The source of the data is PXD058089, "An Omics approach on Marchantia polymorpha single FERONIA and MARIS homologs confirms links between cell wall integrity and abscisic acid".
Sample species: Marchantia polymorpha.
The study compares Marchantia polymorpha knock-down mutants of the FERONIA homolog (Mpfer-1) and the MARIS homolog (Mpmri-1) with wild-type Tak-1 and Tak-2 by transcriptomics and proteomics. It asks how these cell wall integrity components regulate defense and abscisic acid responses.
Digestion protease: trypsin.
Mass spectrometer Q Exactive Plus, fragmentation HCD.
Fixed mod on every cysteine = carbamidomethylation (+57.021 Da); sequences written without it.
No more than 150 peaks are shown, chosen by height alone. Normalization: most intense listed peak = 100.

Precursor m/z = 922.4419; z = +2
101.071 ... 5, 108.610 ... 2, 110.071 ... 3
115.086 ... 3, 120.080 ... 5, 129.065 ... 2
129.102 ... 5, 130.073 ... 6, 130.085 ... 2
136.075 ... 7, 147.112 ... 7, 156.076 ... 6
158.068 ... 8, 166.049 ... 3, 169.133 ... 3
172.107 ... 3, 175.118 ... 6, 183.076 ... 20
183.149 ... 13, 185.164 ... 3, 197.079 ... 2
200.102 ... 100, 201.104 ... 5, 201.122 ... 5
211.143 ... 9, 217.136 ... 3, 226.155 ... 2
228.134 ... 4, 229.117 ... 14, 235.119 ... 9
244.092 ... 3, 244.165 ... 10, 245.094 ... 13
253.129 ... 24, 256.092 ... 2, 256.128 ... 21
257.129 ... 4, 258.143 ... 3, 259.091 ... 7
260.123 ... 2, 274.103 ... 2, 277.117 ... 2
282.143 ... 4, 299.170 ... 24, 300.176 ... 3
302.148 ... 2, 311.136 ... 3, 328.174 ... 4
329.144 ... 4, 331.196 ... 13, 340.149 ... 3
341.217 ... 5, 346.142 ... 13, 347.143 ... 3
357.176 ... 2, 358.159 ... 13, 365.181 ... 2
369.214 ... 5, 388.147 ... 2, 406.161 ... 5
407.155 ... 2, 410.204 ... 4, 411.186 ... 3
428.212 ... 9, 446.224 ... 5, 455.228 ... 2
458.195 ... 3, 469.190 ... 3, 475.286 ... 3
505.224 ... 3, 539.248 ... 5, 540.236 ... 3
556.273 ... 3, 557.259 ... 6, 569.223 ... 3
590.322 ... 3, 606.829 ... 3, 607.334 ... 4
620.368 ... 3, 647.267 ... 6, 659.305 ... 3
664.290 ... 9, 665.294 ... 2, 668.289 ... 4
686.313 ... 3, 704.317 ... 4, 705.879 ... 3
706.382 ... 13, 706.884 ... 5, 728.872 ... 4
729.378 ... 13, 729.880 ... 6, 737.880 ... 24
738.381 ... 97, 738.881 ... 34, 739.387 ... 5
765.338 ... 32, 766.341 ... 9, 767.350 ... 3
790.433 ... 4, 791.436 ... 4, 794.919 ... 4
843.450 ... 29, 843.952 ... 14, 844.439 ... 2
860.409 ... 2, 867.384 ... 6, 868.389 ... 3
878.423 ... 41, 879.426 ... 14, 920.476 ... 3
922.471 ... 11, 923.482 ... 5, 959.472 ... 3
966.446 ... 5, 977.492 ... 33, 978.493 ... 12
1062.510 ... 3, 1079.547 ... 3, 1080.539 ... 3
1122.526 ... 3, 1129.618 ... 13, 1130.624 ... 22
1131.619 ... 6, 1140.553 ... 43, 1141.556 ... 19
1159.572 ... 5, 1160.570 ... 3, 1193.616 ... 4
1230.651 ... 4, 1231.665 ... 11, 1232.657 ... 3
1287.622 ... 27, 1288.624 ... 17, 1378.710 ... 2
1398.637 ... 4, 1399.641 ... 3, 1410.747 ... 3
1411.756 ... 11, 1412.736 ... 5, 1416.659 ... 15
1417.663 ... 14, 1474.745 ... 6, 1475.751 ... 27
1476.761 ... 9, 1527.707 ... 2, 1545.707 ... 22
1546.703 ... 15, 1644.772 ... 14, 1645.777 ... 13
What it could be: {"AQVEEFYVITW[Dioxidation]DSPK": 0.90}
Explained intensity: 52%
Bond coverage: 13 of 14
Order not fixed by the main ion series: A1-Q2
Peak annotations: 101.07: immonium Q | 120.08: immonium F | 129.10: y1-H2O | 130.09: y1-NH3 | 136.08: immonium Y | 147.11: y1 | 172.11: a2 | 183.08: b2-NH3 | 200.10: b2 | 201.10: b2 13C | 201.12: int VE-CO | 226.16: y2-H2O | 228.13: int QV | 229.12: int VE | 244.17: y2 | 259.09: int EE | 277.12: int EF | 282.14: b3-NH3 | 299.17: b3 | 300.18: b3 13C | 311.14: int FY | 331.20: y3 | 340.15: int VEE-H2O | 357.18: int QVE | 358.16: int VEE | 388.15: int EEF-H2O | 406.16: int EEF | 410.20: b4-H2O | 411.19: b4-NH3 | 428.21: b4 | 446.22: y4 | 505.22: int VEEF | 539.25: b5-H2O | 557.26: b5 | 569.22: int EEFY | 647.27: y5-NH3 | 664.29: y5 | 665.29: y5 13C | 686.31: b6-H2O | 704.32: b6 | 765.34: y6 | 766.34: y6 13C | 767.35: y6 13C2 | 860.41: y7-H2O | 867.38: b7 | 868.39: b7 13C | 878.42: y7 | 879.43: y7 13C | 959.47: y8-H2O | 966.45: b8 | 977.49: y8 | 978.49: y8 13C | 1062.51: b9-NH3 | 1140.55: y9 | 1141.56: y9 13C | 1287.62: y10 | 1288.62: y10 13C | 1416.66: y11 | 1417.66: y11 13C | 1527.71: y12-H2O | 1545.71: y12 | 1546.70: y12 13C | 1644.77: y13 | 1645.78: y13 13C